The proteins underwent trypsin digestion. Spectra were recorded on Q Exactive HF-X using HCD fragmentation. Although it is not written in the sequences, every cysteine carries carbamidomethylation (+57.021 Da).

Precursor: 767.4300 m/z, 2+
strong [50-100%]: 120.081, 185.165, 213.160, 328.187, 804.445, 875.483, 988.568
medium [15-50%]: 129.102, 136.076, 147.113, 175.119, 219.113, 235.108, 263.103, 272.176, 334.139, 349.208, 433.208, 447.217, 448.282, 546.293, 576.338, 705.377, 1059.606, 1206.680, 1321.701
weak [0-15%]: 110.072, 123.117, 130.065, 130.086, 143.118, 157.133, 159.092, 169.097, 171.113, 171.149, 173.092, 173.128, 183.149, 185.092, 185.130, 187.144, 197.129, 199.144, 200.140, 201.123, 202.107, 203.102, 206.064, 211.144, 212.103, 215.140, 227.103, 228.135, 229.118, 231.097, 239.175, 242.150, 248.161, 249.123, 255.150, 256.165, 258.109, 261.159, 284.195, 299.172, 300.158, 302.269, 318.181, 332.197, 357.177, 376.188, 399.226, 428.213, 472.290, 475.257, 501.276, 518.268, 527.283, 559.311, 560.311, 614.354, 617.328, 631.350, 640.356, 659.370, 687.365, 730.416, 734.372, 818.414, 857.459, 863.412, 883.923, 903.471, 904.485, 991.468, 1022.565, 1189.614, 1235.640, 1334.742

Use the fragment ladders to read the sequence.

Precursor neutral mass is 1532.845 Da (m/z 767.4300, charge state 2+).

Starting from water plus a proton (19.018), the y series reads from the C-terminus:
y1 147.113: +128.095 = K
y2 248.161: +101.048 = T
y3 349.208: +101.047 = T
y4 448.282: +99.074 = V
y5 576.338: +128.056 = Q
y6 705.377: +129.039 = E
y7 804.445: +99.068 = V
y8 875.483: +71.038 = A
y9 988.568: +113.085 = L/I
y10 1059.606: +71.038 = A
y11 1206.680: +147.074 = F
y12 1321.701: +115.021 = D
Last y -> MH+ (whole peptide): 212.15 = possibly L/I + V

Series: b; read from: N-terminus; start: a proton (1.007):
b2 213.160: +212.153 = possibly L/I + V
b3 328.187: +115.027 = D
b4 475.257: +147.070 = F
b5 546.293: +71.036 = A
b6 659.370: +113.077 = L/I
b7 730.416: +71.046 = A

Partial sequence: {212.153}DFALAVEQVTTK. Mass does not tell L from I, so L stands for either.

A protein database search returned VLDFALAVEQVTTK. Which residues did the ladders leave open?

- VL: calculated 212.152, observed 212.153
Calculated mass 1532.845 Da; observed 1532.845 Da.

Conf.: high
Matched peaks:
120.081 → imm. F
129.102 → y1-H2O
130.086 → y1-NH3
143.118 → internal AV-CO
147.113 → y1
157.133 → internal AL-CO
171.113 → internal AV
173.128 → internal VT-CO
185.092 → internal TT-H2O
185.130 → internal AL
185.165 → a2
200.140 → internal QV-CO
201.123 → internal VT
203.102 → internal TT
213.160 → b2
219.113 → internal FA
228.135 → internal QV
229.118 → internal LD
235.108 → internal DF-CO
248.161 → y2
256.165 → internal ALA
258.109 → internal EQ
263.103 → internal DF
284.195 → internal LAV
300.158 → internal AVE
328.187 → b3
332.197 → internal FAL
334.139 → internal DFA
349.208 → y3
357.177 → internal VEQ
376.188 → internal LDF
428.213 → internal AVEQ
448.282 → y4
475.257 → b4
546.293 → b5
559.311 → y5-NH3
576.338 → y5
659.370 → b6
687.365 → y6-H2O
705.377 → y6
730.416 → b7
804.445 → y7
875.483 → y8
988.568 → y9
1059.606 → y10
1206.680 → y11
1321.701 → y12